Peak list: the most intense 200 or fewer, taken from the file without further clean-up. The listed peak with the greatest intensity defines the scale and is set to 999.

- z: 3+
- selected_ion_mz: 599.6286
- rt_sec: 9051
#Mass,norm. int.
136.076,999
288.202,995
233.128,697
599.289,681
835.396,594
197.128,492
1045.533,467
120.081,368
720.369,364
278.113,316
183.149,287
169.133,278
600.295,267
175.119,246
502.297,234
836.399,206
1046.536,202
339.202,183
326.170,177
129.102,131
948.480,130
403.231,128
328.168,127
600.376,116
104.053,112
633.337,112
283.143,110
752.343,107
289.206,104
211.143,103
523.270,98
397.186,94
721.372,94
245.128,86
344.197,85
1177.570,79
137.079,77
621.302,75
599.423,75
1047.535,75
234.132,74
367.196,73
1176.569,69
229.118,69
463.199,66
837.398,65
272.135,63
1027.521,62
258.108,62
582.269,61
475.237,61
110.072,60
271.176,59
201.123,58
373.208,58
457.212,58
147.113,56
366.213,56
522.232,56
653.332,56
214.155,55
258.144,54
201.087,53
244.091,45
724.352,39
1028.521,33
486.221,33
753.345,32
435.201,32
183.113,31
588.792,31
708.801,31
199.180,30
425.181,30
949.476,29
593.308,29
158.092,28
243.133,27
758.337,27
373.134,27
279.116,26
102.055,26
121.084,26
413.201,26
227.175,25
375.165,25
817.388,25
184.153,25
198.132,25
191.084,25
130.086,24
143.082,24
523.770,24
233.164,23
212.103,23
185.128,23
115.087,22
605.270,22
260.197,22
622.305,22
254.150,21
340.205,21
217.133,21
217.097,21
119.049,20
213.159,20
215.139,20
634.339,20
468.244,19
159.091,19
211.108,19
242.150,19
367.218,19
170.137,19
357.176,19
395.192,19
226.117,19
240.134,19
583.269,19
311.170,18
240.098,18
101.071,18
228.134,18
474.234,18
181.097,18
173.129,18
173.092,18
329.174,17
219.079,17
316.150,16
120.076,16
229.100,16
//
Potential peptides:
#1 GGYFPVMPIDSMVDLR: 99%
Formula: C81H125N19O23S2
Monoisotopic mass: 1795.8637 Da
Precursor error: +0.1 ppm
Matched intensity: 69%
Backbone bonds with an ion: 13 of 15
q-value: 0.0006
Measured neutral mass: 1795.864 Da
Residues the ladder does not order: G1-Y3
Annotation: 104.053 (immonium M), 120.081 (immonium F), 121.084 (immonium F 13C), 136.076 (immonium Y), 137.079 (immonium Y 13C), 158.092 (y1-NH3), 169.133 (internal PV-CO), 170.137 (internal PV-CO 13C), 175.119 (y1), 183.149 (internal PI-CO), 184.153 (internal PI-CO 13C), 191.084 (internal SM-CO), 197.128 (internal PV), 198.132 (internal PV 13C), 201.123 (internal ID-CO), 211.143 (internal PI), 217.133 (internal FP-CO), 219.079 (internal SM), 229.100 (internal MP), 229.118 (internal ID), 245.128 (internal FP), 271.176 (y2-NH3), 278.113 (b3), 279.116 (b3 13C), 288.202 (y2), 289.206 (y2 13C), 316.150 (internal IDS), 326.170 (internal PID), 328.168 (internal PVM), 329.174 (internal PVM 13C), 344.197 (internal FPV), 397.186 (a4), 403.231 (y3), 413.201 (internal PIDS), 425.181 (b4), 457.212 (internal MPID), 475.237 (internal FPVM), 502.297 (y4), 522.232 (b5), 523.270 (y9^2), 523.770 (y9^2 13C), 588.792 (y10^2), 593.308 (a6), 621.302 (b6), 622.305 (b6 13C), 633.337 (y5), 634.339 (y5 13C), 653.332 (internal PVMPID), 720.369 (y6), 721.372 (y6 13C), 724.352 (a7), 752.343 (b7), 753.345 (b7 13C), 817.388 (y7-H2O), 835.396 (y7), 836.399 (y7 13C), 837.398 (y7 13C2), 948.480 (y8), 949.476 (y8 13C), 1027.521 (y9-H2O), 1028.521 (y9-H2O 13C), 1045.533 (y9), 1046.536 (y9 13C), 1047.535 (y9 13C2), 1176.569 (y10), 1177.570 (y10 13C)

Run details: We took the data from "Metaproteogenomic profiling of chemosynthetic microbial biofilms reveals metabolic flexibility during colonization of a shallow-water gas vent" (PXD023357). Proteins were proteolysed with trypsin.